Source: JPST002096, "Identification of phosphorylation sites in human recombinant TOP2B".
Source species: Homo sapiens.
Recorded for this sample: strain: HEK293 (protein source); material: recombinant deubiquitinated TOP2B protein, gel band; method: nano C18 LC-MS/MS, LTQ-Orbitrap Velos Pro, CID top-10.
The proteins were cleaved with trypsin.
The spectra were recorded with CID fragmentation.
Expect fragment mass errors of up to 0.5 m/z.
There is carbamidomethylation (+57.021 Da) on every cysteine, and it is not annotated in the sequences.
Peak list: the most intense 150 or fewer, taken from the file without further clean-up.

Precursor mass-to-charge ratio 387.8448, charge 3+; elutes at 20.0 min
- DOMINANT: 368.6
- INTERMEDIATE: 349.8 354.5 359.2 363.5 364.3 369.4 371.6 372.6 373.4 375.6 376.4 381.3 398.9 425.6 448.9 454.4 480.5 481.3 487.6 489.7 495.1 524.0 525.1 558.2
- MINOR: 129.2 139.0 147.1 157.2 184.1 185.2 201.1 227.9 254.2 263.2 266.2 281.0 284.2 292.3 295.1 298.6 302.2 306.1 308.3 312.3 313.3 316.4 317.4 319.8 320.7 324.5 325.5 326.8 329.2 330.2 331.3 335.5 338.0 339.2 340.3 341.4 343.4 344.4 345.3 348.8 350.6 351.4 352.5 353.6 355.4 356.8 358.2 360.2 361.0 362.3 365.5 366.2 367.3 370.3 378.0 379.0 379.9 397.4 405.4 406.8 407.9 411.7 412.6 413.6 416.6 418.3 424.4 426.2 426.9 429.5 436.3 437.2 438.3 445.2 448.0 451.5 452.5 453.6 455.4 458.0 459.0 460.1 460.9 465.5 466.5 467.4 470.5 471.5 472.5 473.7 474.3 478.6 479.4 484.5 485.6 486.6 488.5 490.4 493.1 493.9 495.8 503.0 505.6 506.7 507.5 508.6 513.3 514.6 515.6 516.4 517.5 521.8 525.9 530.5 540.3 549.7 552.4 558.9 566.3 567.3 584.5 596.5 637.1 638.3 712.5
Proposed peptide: LAQAEAAGLHK with an iron(III) ion in place of three protons (+52.911 Da); the site is not settled
Confidence: high, 90%
Could also be: none
Measured neutral mass: 1160.513 Da
Peak assignments:
b(2)+ 185.2
y(4)+ 454.4
y(4)+ M+1 455.4
y(9)-H2O++ or y(9)-NH3++ 480.5
y(9)++ 489.7
y(10)++ or y(5)+ 525.1
b(6)+ 637.1